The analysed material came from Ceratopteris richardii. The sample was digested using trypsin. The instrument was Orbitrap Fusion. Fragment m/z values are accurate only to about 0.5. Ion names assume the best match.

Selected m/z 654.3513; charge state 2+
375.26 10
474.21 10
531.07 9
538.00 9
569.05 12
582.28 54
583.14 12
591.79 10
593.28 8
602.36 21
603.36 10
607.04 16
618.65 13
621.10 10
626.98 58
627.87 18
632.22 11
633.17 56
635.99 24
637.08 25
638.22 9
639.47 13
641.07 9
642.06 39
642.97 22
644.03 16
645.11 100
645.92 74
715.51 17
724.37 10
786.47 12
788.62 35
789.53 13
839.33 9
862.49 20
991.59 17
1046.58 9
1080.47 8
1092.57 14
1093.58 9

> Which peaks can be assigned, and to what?
  375.26 y3
  474.21 y4
  593.28 b5
  602.36 y5
  603.36 y5 13C
  645.11 parent-H2O(2+)
  715.51 y6
  862.49 y7
  991.59 y8
  1046.58 b9
  1092.57 y9
  1093.58 y9 13C

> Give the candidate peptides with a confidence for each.
1) TNTEFIQVISR (confident, 99%)

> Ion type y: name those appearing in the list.
y3, y4, y5, y6, y7, y8 and y9.

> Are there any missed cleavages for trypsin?
None.